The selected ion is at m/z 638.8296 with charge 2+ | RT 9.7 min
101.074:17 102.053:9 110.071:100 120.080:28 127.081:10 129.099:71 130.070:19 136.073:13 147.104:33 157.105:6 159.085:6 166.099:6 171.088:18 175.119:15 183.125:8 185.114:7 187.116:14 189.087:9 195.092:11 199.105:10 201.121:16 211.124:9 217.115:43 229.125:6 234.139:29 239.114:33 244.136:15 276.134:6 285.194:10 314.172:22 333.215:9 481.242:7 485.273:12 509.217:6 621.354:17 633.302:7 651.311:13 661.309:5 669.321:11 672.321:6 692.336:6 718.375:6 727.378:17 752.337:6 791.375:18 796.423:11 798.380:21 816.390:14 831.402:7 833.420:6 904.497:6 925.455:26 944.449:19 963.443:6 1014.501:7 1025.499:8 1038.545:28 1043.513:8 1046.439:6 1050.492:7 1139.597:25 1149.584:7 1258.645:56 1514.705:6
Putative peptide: HTIESTFQVSK, very strong
Modified residues: none | Formula: C56H89N15O19 | Error: -1.0 ppm | Share of listed intensity explained: 33% | Bond coverage: 7 of 10
Interpreted peaks:
101.074 17 ?
102.053 9 ?
110.071 100 imm. H
120.080 28 imm. F
127.081 10 ?
129.099 71 ?
130.070 19 ?
136.073 13 ?
147.104 33 ?
157.105 6 ?
159.085 6 ?
166.099 6 ?
171.088 18 ?
175.119 15 ?
183.125 8 ?
185.114 7 ?
187.116 14 ?
189.087 9 ?
195.092 11 ?
199.105 10 ?
201.121 16 ?
211.124 9 ?
217.115 43 ?
229.125 6 ?
234.139 29 ?
239.114 33 b2
244.136 15 ?
276.134 6 ?
285.194 10 ?
314.172 22 ?
333.215 9 y3
481.242 7 b4
485.273 12 ?
509.217 6 ?
621.354 17 ?
633.302 7 ?
651.311 13 b6-H2O
661.309 5 ?
669.321 11 b6
672.321 6 ?
692.336 6 ?
718.375 6 ?
727.378 17 ?
752.337 6 ?
791.375 18 ?
796.423 11 y7
798.380 21 b7-H2O
816.390 14 b7
831.402 7 ?
833.420 6 ?
904.497 6 ?
925.455 26 ?
944.449 19 b8
963.443 6 ?
1014.501 7 ?
1025.499 8 b9-H2O
1038.545 28 y9
1043.513 8 b9
1046.439 6 ?
1050.492 7 ?
1139.597 25 y10
1149.584 7 ?
1258.645 56 ?
1514.705 6 ?

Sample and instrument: The digestion used trypsin.